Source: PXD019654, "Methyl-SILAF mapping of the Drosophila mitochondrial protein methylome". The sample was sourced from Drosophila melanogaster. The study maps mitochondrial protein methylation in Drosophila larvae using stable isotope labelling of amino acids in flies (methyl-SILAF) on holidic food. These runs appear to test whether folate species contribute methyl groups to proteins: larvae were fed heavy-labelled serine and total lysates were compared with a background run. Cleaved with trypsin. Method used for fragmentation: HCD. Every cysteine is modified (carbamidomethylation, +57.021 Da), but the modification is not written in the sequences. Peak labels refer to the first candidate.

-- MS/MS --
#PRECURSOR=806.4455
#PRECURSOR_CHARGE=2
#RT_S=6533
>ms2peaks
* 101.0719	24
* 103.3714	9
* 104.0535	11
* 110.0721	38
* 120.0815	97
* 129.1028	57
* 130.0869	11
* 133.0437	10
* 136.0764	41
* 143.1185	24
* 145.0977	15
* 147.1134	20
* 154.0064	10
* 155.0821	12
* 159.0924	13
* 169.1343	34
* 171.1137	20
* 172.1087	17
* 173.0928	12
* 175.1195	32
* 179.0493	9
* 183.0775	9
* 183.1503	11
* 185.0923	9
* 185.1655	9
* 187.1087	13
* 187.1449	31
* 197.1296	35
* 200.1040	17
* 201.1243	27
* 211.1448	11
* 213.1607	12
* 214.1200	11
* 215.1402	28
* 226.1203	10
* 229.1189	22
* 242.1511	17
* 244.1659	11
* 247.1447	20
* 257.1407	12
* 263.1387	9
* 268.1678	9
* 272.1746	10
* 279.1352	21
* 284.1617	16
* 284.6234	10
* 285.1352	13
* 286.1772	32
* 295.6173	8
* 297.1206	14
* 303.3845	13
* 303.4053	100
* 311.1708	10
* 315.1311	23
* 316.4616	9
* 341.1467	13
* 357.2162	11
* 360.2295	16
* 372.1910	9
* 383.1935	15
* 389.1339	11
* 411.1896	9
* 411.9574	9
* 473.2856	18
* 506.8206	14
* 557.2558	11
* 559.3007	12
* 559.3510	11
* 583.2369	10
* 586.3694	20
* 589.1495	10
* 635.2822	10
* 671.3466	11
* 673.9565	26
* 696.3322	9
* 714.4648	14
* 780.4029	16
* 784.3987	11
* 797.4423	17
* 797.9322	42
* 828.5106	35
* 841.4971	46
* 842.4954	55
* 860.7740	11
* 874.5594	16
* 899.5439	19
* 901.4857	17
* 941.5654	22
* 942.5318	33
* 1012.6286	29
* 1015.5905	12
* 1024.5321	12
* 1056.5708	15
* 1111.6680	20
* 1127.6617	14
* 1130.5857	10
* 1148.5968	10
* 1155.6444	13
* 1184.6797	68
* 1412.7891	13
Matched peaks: 101.0719 a1, 172.1087 a2, 175.1195 y1, 183.0775 b2-NH3, 200.1040 b2, 297.1206 b3-H2O, 315.1311 b3, 411.1896 b4-NH3, 473.2856 y4, 506.8206 y9²⁺, 583.2369 b6-NH3, 586.3694 y5, 714.4648 y6, 797.4423 parent-H2O²⁺, 797.9322 parent-NH3²⁺, 828.5106 y7, 899.5439 y8, 1012.6286 y9, 1127.6617 y10, 1184.6797 y11, 1412.7891 y13
Best candidate: QADIGDLANKLNAIR [firm, 99%]
Mass error: +1.5 ppm
Order not shown by the fragments: Q1-A2, N12-I14